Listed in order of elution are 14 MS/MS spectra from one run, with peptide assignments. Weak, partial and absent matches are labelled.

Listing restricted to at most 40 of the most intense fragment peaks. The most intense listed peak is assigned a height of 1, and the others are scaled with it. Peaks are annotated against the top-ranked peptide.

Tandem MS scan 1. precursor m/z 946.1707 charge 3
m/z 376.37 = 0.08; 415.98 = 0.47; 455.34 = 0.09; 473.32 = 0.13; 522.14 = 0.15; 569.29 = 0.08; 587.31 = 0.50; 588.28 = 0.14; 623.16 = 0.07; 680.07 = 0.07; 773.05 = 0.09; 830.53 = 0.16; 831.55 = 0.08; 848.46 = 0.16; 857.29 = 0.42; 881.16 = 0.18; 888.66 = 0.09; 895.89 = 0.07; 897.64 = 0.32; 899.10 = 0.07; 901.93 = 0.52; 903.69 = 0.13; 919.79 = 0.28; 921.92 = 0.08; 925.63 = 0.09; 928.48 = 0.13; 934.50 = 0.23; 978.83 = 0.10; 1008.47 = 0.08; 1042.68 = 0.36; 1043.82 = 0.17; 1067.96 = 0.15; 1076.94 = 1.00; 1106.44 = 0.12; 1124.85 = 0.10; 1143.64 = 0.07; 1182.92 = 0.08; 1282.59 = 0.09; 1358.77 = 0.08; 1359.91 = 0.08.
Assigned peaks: 376.37 y(1), 415.98 y(3)++, 455.34 y(2)-H2O, 473.32 y(2), 522.14 y(5)++, 587.31 b(4)-H3PO4, 588.28 b(4)-H3PO4 iso1, 773.05 y(10)++, 830.53 y(3), 831.55 y(3) iso1, 857.29 y(12)++, 881.16 b(6), 897.64 b(17)-H3PO4++ or b(16)++, 925.63 b(8)-H3PO4, 928.48 y(4)-NH3, 978.83 y(15)++, 1042.68 y(5), 1043.82 y(5) iso1, 1067.96 y(17)-H2O++ or y(17)-NH3++, 1076.94 y(17)++, 1106.44 b(9)-H2O, 1143.64 y(6), 1358.77 y(8), 1359.91 y(8) iso1
Leading candidate: [TMT6plex]-NSSS[Phospho]PVAATPASVNTTPDK[TMT6plex]PK[TMT6plex]
How sure: weak, 60%
Also possible: [TMT6plex]-NS[Phospho]SSPVAATPASVNTTPDK[TMT6plex]PK[TMT6plex] (very weak, 20%); [TMT6plex]-NSS[Phospho]SPVAATPASVNTTPDK[TMT6plex]PK[TMT6plex] (very weak, 15%)
These differ only in where the modification sits.
Measured neutral mass: 2835.490 Da

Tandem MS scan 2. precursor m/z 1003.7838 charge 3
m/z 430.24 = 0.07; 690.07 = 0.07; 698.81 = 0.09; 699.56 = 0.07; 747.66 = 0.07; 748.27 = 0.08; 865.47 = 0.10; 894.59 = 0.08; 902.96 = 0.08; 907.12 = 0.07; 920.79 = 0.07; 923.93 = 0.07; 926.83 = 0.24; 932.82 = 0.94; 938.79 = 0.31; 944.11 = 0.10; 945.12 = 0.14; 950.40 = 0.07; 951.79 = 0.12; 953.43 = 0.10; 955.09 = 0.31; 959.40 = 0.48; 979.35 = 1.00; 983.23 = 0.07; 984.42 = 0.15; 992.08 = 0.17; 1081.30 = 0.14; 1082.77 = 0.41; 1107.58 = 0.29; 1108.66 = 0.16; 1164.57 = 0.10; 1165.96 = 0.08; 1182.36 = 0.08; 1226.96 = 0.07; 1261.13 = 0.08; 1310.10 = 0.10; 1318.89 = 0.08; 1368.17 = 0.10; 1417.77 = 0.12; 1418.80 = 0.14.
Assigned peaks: 430.24 b(2), 698.81 y(13)-H3PO4++, 748.27 y(13)++, 865.47 b(6), 902.96 y(17)-H3PO4++, 951.79 y(17)++, 983.23 y(9)-H3PO4, 984.42 y(8), 1081.30 y(9), 1107.58 b(8), 1108.66 b(8) iso1, 1164.57 b(9), 1182.36 y(10), 1226.96 b(21)++, 1261.13 b(22)-H3PO4++, 1310.10 b(22)++, 1318.89 b(23)-H3PO4++, 1417.77 b(12)-H3PO4 or b(24)++
Leading candidate: [TMT6plex]-SLPPQLLEGPSS[Phospho]PSQTPSSHDS[Phospho]DTR
How sure: very weak, 25%
Also possible: [TMT6plex]-SLPPQLLEGPSS[Phospho]PSQTPSS[Phospho]HDSDTR (very weak, 15%); [TMT6plex]-SLPPQLLEGPSS[Phospho]PSQTPS[Phospho]SHDSDTR (very weak, 10%); [TMT6plex]-SLPPQLLEGPSS[Phospho]PSQTPSSHDSDT[Phospho]R (very weak, 5%)
These differ only in where the modification sits.
Measured neutral mass: 3008.330 Da

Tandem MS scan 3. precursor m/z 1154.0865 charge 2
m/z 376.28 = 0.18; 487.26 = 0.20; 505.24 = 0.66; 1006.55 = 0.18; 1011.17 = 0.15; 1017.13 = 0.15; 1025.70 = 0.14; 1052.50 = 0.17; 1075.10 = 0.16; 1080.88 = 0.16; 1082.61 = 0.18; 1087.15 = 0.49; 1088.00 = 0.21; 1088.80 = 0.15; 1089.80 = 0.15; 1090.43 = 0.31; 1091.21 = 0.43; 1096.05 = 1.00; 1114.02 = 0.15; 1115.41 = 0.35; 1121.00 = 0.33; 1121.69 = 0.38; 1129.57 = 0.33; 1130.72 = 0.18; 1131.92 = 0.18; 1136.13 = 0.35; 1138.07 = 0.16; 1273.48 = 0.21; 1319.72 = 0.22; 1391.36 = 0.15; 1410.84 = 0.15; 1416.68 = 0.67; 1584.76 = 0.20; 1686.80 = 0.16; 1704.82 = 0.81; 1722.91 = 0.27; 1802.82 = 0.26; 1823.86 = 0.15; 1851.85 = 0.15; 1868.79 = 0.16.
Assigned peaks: 376.28 y(1), 487.26 y(2)-H2O, 505.24 y(2), 1006.55 y(7), 1115.41 b(8), 1410.84 y(11), 1584.76 y(13), 1704.82 b(15)-H3PO4, 1802.82 b(15), 1823.86 y(16)-H3PO4
Leading candidate: [TMT6plex]-RGS[Phospho]ISSMSSVSSVLDEK[TMT6plex]
How sure: weak, 60%
Also possible: [TMT6plex]-RGSISS[Phospho]MSSVSSVLDEK[TMT6plex] (very weak, 15%); [TMT6plex]-RGSIS[Phospho]SMSSVSSVLDEK[TMT6plex] (very weak, 5%)
These differ only in where the modification sits.
Measured neutral mass: 2306.158 Da

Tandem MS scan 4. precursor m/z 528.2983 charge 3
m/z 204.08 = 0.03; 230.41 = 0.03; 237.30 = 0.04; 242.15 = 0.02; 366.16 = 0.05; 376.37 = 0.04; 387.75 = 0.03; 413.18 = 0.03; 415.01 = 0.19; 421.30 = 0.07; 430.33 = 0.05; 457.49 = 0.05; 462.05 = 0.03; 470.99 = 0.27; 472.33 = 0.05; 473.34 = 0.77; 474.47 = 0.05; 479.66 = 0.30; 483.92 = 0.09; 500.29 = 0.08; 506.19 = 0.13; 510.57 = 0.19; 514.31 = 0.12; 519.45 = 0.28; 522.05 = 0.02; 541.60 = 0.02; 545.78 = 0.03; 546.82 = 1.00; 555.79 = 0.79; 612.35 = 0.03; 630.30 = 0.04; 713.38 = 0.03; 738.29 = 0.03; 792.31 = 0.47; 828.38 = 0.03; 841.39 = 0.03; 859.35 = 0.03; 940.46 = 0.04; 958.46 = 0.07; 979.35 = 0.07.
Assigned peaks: 237.30 y(2)++, 376.37 y(1), 430.33 b(2), 470.99 y(7)-H3PO4++, 473.34 y(2), 474.47 y(2) iso1, 546.82 b(8)-H2O++, 555.79 b(8)++
Leading candidate: [TMT6plex]-SIDIS[Phospho]ATIPK[TMT6plex]
How sure: moderate, 80%
Also possible: [TMT6plex]-SIDISAT[Phospho]IPK[TMT6plex] (very weak, 10%)
These differ only in where the modification sits.
Measured neutral mass: 1581.873 Da

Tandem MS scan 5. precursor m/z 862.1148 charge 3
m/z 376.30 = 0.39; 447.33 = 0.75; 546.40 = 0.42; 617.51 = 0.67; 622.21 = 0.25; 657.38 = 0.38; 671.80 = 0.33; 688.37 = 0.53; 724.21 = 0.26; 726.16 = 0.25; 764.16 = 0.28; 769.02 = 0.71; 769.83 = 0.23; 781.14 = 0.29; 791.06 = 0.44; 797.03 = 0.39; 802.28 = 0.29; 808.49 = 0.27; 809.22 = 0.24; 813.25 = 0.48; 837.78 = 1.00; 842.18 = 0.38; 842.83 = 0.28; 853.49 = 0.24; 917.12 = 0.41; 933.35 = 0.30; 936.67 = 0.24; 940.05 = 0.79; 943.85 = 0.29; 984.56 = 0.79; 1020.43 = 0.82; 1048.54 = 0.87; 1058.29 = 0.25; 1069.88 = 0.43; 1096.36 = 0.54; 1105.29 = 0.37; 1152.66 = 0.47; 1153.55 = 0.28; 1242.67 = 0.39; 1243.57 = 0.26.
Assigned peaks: 376.30 y(1), 447.33 y(2), 546.40 y(3), 617.51 y(4), 622.21 b(10)++, 657.38 b(11)++, 671.80 y(11)++, 688.37 y(5), 764.16 y(13)++, 940.05 b(16)-H2O++, 984.56 b(17)++, 1020.43 b(18)++ or b(19)-H3PO4++, 1069.88 b(19)++, 1105.29 b(20)++, 1242.67 b(10), 1243.57 b(10) iso1
Leading candidate: [TMT6plex]-GAILSEEELAAM[Oxidation]S[Phospho]PTAAAVAK[TMT6plex]
How sure: strong, 85%
Also possible: [TMT6plex]-GAILSEEELAAM[Oxidation]SPT[Phospho]AAAVAK[TMT6plex] (very weak, 5%)
These differ only in where the modification sits.
Modified residues: a TMT 6/10/11-plex tag on the N-terminus, oxidation on M12, phosphorylation on S13 and a TMT 6/10/11-plex tag on K21
Measured neutral mass: 2583.323 Da
Order not shown by the fragments: G1-E8, L9-A10, M12-A16

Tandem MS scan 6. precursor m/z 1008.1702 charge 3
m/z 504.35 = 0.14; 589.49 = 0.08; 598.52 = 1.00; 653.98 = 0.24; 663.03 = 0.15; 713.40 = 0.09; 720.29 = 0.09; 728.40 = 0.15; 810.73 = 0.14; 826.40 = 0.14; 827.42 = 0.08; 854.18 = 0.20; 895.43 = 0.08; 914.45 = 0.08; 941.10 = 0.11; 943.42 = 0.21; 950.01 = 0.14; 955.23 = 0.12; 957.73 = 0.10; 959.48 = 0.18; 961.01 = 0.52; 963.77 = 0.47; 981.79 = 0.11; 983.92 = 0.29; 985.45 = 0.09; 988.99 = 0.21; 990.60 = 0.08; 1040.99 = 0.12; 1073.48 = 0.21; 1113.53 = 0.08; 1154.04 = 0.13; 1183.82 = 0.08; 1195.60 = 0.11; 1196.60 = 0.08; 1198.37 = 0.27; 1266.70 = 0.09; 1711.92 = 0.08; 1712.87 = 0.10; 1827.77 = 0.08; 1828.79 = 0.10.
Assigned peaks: 504.35 y(3), 589.49 y(10)-H2O++, 598.52 y(10)++, 663.03 y(11)++, 713.40 b(5), 720.29 y(12)++, 728.40 y(5), 826.40 b(6), 895.43 b(7)-H2O, 950.01 y(17)-H3PO4++, 955.23 y(16)++, 1113.53 b(9), 1183.82 b(10)-NH3, 1195.60 y(10), 1196.60 y(10) iso1, 1827.77 b(15), 1828.79 b(15) iso1
Leading candidate: [TMT6plex]-VAELALSLSSTS[Phospho]DDEPPSSVSHGAK[TMT6plex]
How sure: very weak, 35%
Also possible: [TMT6plex]-VAELALSLSS[Phospho]TSDDEPPSSVSHGAK[TMT6plex] (very weak, 30%); [TMT6plex]-VAELALSLSST[Phospho]SDDEPPSSVSHGAK[TMT6plex] (very weak, 25%); [TMT6plex]-VAELALSLS[Phospho]STSDDEPPSSVSHGAK[TMT6plex] (very weak, 5%)
These differ only in where the modification sits.
Measured neutral mass: 3021.489 Da

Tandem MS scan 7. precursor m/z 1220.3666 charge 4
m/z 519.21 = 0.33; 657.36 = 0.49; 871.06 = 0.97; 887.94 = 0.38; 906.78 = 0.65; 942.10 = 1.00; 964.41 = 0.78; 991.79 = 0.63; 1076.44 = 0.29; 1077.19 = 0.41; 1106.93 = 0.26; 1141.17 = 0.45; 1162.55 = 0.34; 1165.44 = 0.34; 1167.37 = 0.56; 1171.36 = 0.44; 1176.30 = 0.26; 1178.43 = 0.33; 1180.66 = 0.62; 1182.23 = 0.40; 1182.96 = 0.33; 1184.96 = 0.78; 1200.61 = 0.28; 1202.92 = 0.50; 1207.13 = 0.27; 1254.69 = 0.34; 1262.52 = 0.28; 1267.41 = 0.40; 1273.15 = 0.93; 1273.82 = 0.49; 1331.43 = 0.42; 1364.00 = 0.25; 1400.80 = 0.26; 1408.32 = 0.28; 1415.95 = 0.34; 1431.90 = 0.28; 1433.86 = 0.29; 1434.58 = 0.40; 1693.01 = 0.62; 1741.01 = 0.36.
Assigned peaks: 519.21 b(3), 657.36 y(4), 871.06 y(12)++, 887.94 y(21)+++, 906.78 y(13)++, 942.10 y(14)++, 964.41 b(8)-H3PO4, 991.79 y(15)++, 1076.44 y(17)++, 1106.93 y(27)+++, 1141.17 y(18)++, 1178.43 b(20)++, 1262.52 y(20)++, 1273.15 y(32)+++, 1331.43 y(21)++, 1364.00 b(23)++, 1408.32 b(36)+++, 1431.90 y(9), 1741.01 y(12)
Leading candidate: [TMT6plex]-SSDTSSTS[Phospho]PLNSSASQEELHQDEGLVAAPIVSNSEK[TMT6plex]PIAK[TMT6plex]
How sure: very weak, 25%
Also possible: [TMT6plex]-SSDTS[Phospho]STSPLNSSASQEELHQDEGLVAAPIVSNSEK[TMT6plex]PIAK[TMT6plex] (very weak, 15%); [TMT6plex]-SSDTSS[Phospho]TSPLNSSASQEELHQDEGLVAAPIVSNSEK[TMT6plex]PIAK[TMT6plex] (very weak, 10%); [TMT6plex]-SSDTSSTSPLNSSAS[Phospho]QEELHQDEGLVAAPIVSNSEK[TMT6plex]PIAK[TMT6plex] (very weak, 5%)
These differ only in where the modification sits.
Measured neutral mass: 4877.437 Da

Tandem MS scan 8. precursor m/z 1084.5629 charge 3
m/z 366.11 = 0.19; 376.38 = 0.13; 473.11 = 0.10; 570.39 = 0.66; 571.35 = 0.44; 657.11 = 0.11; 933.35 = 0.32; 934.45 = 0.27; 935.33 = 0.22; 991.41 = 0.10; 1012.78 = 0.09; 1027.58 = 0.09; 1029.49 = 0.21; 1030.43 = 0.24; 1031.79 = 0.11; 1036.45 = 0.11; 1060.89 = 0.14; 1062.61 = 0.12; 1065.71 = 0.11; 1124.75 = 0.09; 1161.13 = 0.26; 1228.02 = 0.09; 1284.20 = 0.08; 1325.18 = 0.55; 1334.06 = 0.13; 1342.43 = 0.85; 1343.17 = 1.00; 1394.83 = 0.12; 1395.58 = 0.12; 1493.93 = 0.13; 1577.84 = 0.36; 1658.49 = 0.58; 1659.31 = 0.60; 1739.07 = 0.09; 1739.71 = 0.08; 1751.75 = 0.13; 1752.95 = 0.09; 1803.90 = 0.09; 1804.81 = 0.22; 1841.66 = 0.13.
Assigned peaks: 376.38 y(1), 473.11 y(2), 570.39 y(3), 933.35 b(7), 1030.43 b(8), 1062.61 y(17)-H3PO4++
Leading candidate: [TMT6plex]-ATSTTELPPEYLTSPLSQQS[Phospho]QLPPK[TMT6plex]
How sure: weak, 40%
Also possible: [TMT6plex]-ATSTTELPPEYLTS[Phospho]PLSQQSQLPPK[TMT6plex] (very weak, 30%); [TMT6plex]-ATSTTELPPEYLTSPLS[Phospho]QQSQLPPK[TMT6plex] (very weak, 10%)
These differ only in where the modification sits.
Measured neutral mass: 3250.667 Da

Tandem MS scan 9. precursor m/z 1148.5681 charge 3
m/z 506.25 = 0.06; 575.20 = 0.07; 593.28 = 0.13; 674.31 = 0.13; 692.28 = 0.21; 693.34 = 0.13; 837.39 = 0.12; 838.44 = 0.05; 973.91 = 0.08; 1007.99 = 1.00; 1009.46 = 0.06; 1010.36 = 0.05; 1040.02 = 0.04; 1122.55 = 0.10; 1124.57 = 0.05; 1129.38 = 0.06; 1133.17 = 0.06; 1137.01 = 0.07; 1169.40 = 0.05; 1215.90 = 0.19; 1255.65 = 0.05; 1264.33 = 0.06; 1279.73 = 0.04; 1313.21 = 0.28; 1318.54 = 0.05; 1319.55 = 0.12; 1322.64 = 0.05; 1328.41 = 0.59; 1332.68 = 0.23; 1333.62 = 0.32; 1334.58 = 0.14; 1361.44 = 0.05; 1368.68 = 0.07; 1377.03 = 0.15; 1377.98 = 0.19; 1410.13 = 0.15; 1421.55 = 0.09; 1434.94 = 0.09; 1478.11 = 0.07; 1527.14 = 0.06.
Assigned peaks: 506.25 b(2), 575.20 b(3)-H2O, 593.28 b(3), 674.31 b(4)-H2O, 692.28 b(4), 837.39 y(7), 838.44 y(7) iso1, 1007.99 b(17)-H3PO4++, 1009.46 y(9), 1169.40 b(20)-H3PO4++, 1319.55 y(24)-NH3++ or y(24)-H2O++, 1328.41 y(24)++, 1332.68 y(12), 1377.03 y(25)++ or y(26)-H3PO4++
Leading candidate: [TMT6plex]-YLSVPPSPNISTSESRS[Phospho]PPEGDTTLFLSR
How sure: weak, 60%
Also possible: [TMT6plex]-YLSVPPS[Phospho]PNISTSESRSPPEGDTTLFLSR (very weak, 10%); [TMT6plex]-YLSVPPSPNISTSES[Phospho]RSPPEGDTTLFLSR (very weak, 5%)
These differ only in where the modification sits.
Measured neutral mass: 3442.682 Da

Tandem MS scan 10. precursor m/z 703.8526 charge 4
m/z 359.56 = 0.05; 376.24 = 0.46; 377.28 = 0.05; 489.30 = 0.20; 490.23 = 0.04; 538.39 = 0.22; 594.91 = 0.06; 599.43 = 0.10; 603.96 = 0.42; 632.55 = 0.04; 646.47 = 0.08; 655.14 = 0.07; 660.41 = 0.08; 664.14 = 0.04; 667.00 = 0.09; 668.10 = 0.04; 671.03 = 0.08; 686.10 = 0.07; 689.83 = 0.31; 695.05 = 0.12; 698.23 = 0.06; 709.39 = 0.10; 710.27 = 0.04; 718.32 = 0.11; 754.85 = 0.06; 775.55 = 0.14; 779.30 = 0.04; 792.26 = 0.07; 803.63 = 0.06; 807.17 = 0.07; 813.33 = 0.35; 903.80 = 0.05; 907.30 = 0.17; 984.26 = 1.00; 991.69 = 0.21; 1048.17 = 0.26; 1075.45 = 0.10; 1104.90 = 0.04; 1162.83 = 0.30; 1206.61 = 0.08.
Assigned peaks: 359.56 y(4)++, 376.24 y(1), 377.28 y(1) iso1, 489.30 y(2), 490.23 y(2) iso1, 538.39 b(8)-H3PO4++, 599.43 y(9)++, 660.41 b(10)-H3PO4++, 664.14 b(4), 698.23 y(11)++, 709.39 b(10)++, 718.32 y(4), 754.85 y(12)++, 779.30 b(5), 903.80 y(14)++, 991.69 b(16)++, 1048.17 b(17)++, 1075.45 b(8)-H3PO4 or y(17)++, 1104.90 b(18)++, 1162.83 b(19)++, 1206.61 b(9)-H3PO4
Leading candidate: [TMT6plex]-GYLTDLNS[Phospho]MIPTHGGDINDIK[TMT6plex]
How sure: strong, 90%
Also possible: [TMT6plex]-GYLT[Phospho]DLNSMIPTHGGDINDIK[TMT6plex] (very weak, 10%)
These differ only in where the modification sits.
Modified residues: a TMT 6/10/11-plex tag on the N-terminus, phosphorylation on S8 and a TMT 6/10/11-plex tag on K21
Measured neutral mass: 2811.381 Da
Order not shown by the fragments: G1-T4, L6-N7, S8-M9, P11-T12, H13-D16

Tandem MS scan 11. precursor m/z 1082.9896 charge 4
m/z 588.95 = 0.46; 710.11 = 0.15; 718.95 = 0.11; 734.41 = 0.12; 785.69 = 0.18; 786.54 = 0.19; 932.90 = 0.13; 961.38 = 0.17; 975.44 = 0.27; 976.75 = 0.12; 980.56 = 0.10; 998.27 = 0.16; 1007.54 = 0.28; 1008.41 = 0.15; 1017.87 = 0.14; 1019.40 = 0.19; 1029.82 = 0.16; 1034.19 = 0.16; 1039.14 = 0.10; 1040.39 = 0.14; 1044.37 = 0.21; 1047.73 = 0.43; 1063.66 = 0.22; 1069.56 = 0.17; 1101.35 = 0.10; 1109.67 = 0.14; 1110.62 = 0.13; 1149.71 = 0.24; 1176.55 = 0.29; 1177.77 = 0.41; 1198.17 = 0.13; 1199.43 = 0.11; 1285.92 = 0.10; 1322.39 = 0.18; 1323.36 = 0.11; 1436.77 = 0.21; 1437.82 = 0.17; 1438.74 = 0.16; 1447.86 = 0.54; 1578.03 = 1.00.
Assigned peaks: 588.95 b(9)++, 718.95 b(11)++, 734.41 b(4), 961.38 b(7), 975.44 y(9), 1047.73 y(19)++, 1109.67 b(19)-H2O++, 1176.55 b(9), 1177.77 y(21)++, 1436.77 b(11), 1437.82 b(11) iso1, 1578.03 b(28)-H2O++
Leading candidate: [TMT6plex]-QTQFGGLNTPYPGGLNTPYPGGMT[Phospho]PGLM[Oxidation]T[Phospho]PGTGELDMR
How sure: very weak, 20%
Also possible: [TMT6plex]-QTQFGGLNTPYPGGLNT[Phospho]PYPGGMTPGLM[Oxidation]T[Phospho]PGTGELDMR (very weak, 15%); [TMT6plex]-QTQFGGLNTPYPGGLNTPYPGGM[Oxidation]T[Phospho]PGLMT[Phospho]PGTGELDMR (very weak, 10%)
These differ only in where the modification sits.
Measured neutral mass: 4327.929 Da

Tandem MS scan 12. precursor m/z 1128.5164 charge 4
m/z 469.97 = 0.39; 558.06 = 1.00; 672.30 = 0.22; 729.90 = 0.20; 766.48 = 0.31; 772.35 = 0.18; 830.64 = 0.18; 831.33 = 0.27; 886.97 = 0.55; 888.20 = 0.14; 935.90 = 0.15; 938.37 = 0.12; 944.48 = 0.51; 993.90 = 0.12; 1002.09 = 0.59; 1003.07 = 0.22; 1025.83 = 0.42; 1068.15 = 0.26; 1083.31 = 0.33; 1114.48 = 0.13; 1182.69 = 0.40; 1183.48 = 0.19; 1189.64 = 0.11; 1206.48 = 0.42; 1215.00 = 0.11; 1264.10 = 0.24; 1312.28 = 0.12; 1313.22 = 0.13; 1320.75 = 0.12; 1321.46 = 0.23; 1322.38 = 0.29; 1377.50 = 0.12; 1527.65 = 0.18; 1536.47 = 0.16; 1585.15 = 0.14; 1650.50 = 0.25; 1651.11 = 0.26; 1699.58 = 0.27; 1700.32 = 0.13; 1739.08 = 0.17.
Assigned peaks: 469.97 b(6)++, 558.06 y(7)++, 672.30 y(9)++, 729.90 y(10)++, 766.48 b(11)++, 772.35 y(5), 831.33 b(12)++ or y(18)-H2O+++, 938.37 b(6), 944.48 b(14)++, 1002.09 b(15)++, 1025.83 y(15)-H3PO4++, 1083.31 y(16)-H3PO4++, 1114.48 y(7), 1182.69 b(18)++, 1189.64 y(17)++, 1206.48 y(18)-H3PO4++, 1264.10 b(19)++, 1320.75 y(20)-H3PO4++, 1321.46 b(20)++, 1377.50 y(21)-H3PO4++, 1650.50 b(26)-H3PO4++, 1699.58 b(26)++
Leading candidate: [TMT6plex]-NRPLLDFVSMEELNDMDDYDS[Phospho]EDDNDWRPTVVK[TMT6plex]
How sure: strong, 90%
Also possible: [TMT6plex]-NRPLLDFVSMEELNDMDDY[Phospho]DSEDDNDWRPTVVK[TMT6plex] (very weak, 10%)
These differ only in where the modification sits.
Modified residues: a TMT 6/10/11-plex tag on the N-terminus, phosphorylation on S21 and a TMT 6/10/11-plex tag on K33
Measured neutral mass: 4510.036 Da
Order not shown by the fragments: N1-D6, F7-E11, E12-N14, S21-D23, N25-D26, W27-R28, P29-K33

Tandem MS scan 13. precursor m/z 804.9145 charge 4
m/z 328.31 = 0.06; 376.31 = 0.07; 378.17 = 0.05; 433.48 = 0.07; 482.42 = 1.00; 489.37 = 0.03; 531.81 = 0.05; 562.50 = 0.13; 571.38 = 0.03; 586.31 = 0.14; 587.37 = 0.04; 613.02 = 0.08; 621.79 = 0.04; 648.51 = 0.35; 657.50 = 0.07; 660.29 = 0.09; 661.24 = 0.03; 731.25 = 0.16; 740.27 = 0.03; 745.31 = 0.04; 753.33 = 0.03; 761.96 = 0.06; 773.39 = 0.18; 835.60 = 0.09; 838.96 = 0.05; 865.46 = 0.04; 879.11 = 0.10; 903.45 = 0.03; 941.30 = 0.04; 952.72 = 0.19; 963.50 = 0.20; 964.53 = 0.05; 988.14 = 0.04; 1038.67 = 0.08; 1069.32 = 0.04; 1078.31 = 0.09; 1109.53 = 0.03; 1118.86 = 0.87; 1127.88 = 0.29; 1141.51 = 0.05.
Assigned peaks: 328.31 y(4)-H3PO4++, 376.31 y(1), 482.42 y(6)++, 489.37 y(2), 531.81 y(7)++, 586.31 y(3), 587.37 y(3) iso1, 648.51 y(10)-H3PO4++, 660.29 b(4), 661.24 b(4) iso1, 731.25 b(12)++, 753.33 y(4), 761.96 y(11)++, 773.39 b(5), 835.60 y(12)++, 838.96 b(14)-H2O++, 865.46 y(6)-H3PO4, 879.11 y(13)++, 952.72 y(14)++, 963.50 y(6), 988.14 y(15)++, 1038.67 y(16)++, 1078.31 b(18)++, 1118.86 b(19)-H2O++, 1127.88 b(19)++, 1141.51 b(9)
Leading candidate: [TMT6plex]-SDVEIPATVTAFSFEDDTVPLS[Phospho]PLK[TMT6plex]
How sure: very strong, 99%
Modified residues: a TMT 6/10/11-plex tag on the N-terminus, phosphorylation on S22 and a TMT 6/10/11-plex tag on K25
Measured neutral mass: 3215.629 Da
Order not shown by the fragments: S1-E4, P6-V9, E15-T18, P20-L21

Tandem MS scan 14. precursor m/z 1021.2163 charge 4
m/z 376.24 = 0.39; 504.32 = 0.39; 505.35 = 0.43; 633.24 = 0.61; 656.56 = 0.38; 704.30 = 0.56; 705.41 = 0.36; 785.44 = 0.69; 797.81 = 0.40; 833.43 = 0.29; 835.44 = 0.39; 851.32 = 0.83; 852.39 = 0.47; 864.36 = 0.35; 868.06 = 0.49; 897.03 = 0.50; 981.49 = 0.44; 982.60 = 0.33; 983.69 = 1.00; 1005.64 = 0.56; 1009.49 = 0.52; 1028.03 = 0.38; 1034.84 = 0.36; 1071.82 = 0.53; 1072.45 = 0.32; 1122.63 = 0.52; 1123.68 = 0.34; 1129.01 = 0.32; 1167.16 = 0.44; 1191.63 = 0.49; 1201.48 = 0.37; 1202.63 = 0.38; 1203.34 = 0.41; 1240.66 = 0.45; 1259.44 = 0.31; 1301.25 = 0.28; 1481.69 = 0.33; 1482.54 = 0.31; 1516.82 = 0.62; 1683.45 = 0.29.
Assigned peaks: 376.24 y(1), 504.32 y(2), 633.24 y(3), 704.30 y(4), 833.43 y(5)-H2O, 851.32 y(5), 852.39 y(5) iso1, 1028.03 b(17)++, 1122.63 y(8), 1123.68 y(8) iso1, 1167.16 b(19)++, 1202.63 b(20)++, 1259.44 b(21)++
Leading candidate: [TMT6plex]-ALGGEDS[Phospho]ENEEELGDEAMM[Oxidation]ALDQSLASLFAEQK[TMT6plex]
How sure: very weak, 25%
Also possible: [TMT6plex]-ALGGEDS[Phospho]ENEEELGDEAM[Oxidation]MALDQSLASLFAEQK[TMT6plex] (very weak, 25%); [TMT6plex]-ALGGEDSENEEELGDEAM[Oxidation]MALDQS[Phospho]LASLFAEQK[TMT6plex] (very weak, 5%)
These differ only in where the modification sits.
Measured neutral mass: 4080.836 Da

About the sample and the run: Organism: Homo sapiens. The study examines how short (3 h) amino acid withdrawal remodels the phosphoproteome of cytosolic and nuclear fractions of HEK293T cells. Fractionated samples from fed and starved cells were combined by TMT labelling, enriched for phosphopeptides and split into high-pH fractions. Sample details: strain: HEK293T; material: cells; extract: phosphopeptide enrichment (Fe-NTA); fraction: 6. The sample was digested using trypsin. Run on Orbitrap Fusion Lumos, fragmented with CID. Fragment masses are of low resolution, good to about 0.5 m/z.